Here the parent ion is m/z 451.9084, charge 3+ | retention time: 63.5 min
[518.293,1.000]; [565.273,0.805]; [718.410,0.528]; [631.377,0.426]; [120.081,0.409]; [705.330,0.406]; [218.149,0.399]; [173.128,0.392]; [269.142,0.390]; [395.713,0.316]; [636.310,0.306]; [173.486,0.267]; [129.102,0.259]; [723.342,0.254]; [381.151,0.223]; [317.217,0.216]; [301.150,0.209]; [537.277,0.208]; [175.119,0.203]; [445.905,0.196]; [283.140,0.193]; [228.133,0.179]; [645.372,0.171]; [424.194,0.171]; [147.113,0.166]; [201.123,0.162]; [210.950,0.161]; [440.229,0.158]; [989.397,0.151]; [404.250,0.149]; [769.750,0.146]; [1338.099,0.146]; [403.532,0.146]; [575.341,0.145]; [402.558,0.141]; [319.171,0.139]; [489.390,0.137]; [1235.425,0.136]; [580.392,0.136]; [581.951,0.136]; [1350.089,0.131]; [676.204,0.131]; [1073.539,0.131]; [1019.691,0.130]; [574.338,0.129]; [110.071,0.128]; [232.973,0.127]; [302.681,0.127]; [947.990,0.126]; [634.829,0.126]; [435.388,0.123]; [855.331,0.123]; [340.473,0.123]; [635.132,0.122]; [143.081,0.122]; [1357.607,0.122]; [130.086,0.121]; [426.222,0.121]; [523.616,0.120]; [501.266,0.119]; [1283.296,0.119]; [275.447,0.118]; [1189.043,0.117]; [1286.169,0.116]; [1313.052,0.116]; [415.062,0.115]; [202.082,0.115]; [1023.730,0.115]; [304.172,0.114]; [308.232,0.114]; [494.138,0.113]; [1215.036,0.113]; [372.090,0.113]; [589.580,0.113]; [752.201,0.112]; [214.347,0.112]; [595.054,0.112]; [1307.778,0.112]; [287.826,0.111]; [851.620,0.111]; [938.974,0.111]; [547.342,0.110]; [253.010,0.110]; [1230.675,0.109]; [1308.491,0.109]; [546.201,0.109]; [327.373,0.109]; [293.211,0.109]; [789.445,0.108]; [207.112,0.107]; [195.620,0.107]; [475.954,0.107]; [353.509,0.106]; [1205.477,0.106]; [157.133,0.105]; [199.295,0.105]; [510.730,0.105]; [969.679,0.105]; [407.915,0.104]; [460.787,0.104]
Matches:
- DAHGALASLNSVAK 0.99
Calculated mass: 1352.7048 Da
Explained intensity: 38%
Bonds covered: 9 of 13
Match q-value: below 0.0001
Peak annotations:
ion	m/z
imm. H	110.071
y1-H2O+	129.102
y1-NH3+	130.086
y1+	147.113
y2-NH3+	201.123
y2+	218.149
b6++	283.140
int. NSV	301.150
y3+	317.217
b4+	381.151
y4+	404.250
precursor-H2O+++	445.905
y5-NH3+	501.266
y5+	518.293
a6+	537.277
b6+	565.273
y6+	631.377
b7+	636.310
b8-H2O+	705.330
y7+	718.410
b8+	723.342
y8+	789.445

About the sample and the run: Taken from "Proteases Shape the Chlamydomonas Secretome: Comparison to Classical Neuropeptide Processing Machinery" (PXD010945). The specimen is from Chlamydomonas reinhardtii. Sample conditions: material: soluble secretome of mating gametes; extract: SDS-PAGE gel slice, tryptic digest. Proteins were digested with trypsin. MS used: Orbitrap Fusion.